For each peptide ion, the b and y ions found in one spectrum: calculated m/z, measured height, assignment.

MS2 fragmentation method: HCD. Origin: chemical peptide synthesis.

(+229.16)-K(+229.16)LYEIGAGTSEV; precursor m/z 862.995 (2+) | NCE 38
118.09 6 y1
247.13 6 y2
334.16 9 y3
435.21 1 y4
581.87 100 b6^2
587.43 35 b1
617.38 57 b7^2
620.29 1 y7
645.89 68 b8^2
696.42 26 b9^2
700.51 16 b2
739.93 9 b10^2
804.46 7 b11^2
992.62 34 b4
1105.70 10 b5
1162.72 13 b6
1233.76 7 b7
1290.78 6 b8

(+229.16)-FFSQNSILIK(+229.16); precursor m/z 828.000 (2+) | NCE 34
376.28 100 y1
377.24 62 b1
489.36 38 y2
524.31 38 b2
602.44 50 y3
611.34 25 b3
715.53 12 y4
739.40 25 b4
802.56 25 y5
853.44 12 b5
916.60 25 y6
940.47 25 b6
1053.56 25 b7
1131.69 25 y8
1166.64 38 b8
1278.76 25 y9
1279.72 38 b9

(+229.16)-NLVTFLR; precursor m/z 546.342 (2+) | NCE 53
175.12 89 y1
288.20 8 y2
344.21 100 b1
435.27 4 y3
457.30 72 b2
536.32 3 y4
556.37 28 b3
635.39 2 y5
657.41 9 b4
748.47 1 y6

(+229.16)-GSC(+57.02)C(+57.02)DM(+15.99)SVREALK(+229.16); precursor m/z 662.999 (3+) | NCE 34
287.19 15 b1
374.22 12 b2
376.28 71 y1
423.27 7 y5^2
472.81 39 y6^2
489.36 37 y2
516.32 24 y7^2
534.25 15 b3
560.40 44 y3
589.84 93 y8^2
647.36 2 y9^2
649.78 7 b9^2
689.44 39 y4
694.28 7 b4
714.30 5 b10^2
727.37 2 y10^2
806.36 5 b12^2
809.31 100 b5
956.35 5 b6
1043.38 2 b7

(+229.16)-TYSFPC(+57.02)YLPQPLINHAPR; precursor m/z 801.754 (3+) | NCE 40
175.12 11 y1
272.17 13 y2
331.22 14 b1
343.21 8 y3
459.27 4 y8^2
480.27 10 y4
494.28 18 b2
581.31 55 b3
594.31 11 y5
707.39 9 y6
728.38 100 b4
820.48 8 y7
825.43 3 b5
917.53 63 y8
985.47 33 b6
1045.59 6 y9
1142.64 68 y10
1148.53 12 b7
1255.73 4 y11
1261.61 4 b8
1418.79 1 y12

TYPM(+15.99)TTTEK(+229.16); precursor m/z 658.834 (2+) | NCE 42
265.12 5 b2
376.28 92 y1
505.32 65 y2
526.78 6 y7^2
606.37 100 y3
707.41 80 y4
808.46 100 y5
955.50 6 y6

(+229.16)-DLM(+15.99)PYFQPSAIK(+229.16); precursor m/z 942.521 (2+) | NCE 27
345.20 42 b1
376.28 78 y1
458.28 47 b2
489.36 23 y2
560.40 12 y3
605.32 100 b3
640.37 8 y9^2
647.43 4 y4
702.37 3 b4
713.88 3 y10^2
744.48 100 y5
865.43 14 b5
872.54 21 y6
1012.50 11 b6
1019.61 13 y7
1140.56 21 b7
1182.67 2 y8
1279.72 37 y9
1426.76 4 y10
1508.77 4 b11
1539.84 2 y11